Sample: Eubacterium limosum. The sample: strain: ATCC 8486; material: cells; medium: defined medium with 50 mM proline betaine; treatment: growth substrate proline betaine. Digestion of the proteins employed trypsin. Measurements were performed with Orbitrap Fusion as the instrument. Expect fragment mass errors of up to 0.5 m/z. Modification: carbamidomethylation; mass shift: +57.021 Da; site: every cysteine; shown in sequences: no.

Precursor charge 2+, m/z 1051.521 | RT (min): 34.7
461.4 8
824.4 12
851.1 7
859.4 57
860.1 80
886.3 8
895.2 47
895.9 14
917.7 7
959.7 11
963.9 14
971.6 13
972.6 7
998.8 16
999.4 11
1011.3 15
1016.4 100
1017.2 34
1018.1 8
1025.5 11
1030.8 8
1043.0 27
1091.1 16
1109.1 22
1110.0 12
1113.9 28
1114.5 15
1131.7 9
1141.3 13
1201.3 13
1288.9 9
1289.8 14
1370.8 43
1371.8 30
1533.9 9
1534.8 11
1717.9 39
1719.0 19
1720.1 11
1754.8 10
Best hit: LAEAPSYGQTIFEYAINSK
Conf.: 99%
Competing matches: none found
Formula: C96H144N22O31
Intensity explained: 41%
Cleavages seen: 10 of 18
Source protein: Sporulation initiation inhibitor protein Soj (B2M23_03135, A0AAC9QYL3)
Residues: 219-237
Species: Eubacterium limosum
Neutral mass: 2101.027 Da
Peak assignments:
461.4	y(4)
824.4	y(7)
859.4	y(15)++
886.3	y(16)-H2O++
895.2	y(16)++
917.7	b(9)
959.7	y(17)++
971.6	y(8)
972.6	y(8) iso1
1114.5	b(11)-NH3
1131.7	b(11)
1370.8	y(12)
1371.8	y(12) iso1
1533.9	y(13)
1717.9	y(15)
1719.0	y(15) iso1
1754.8	b(16)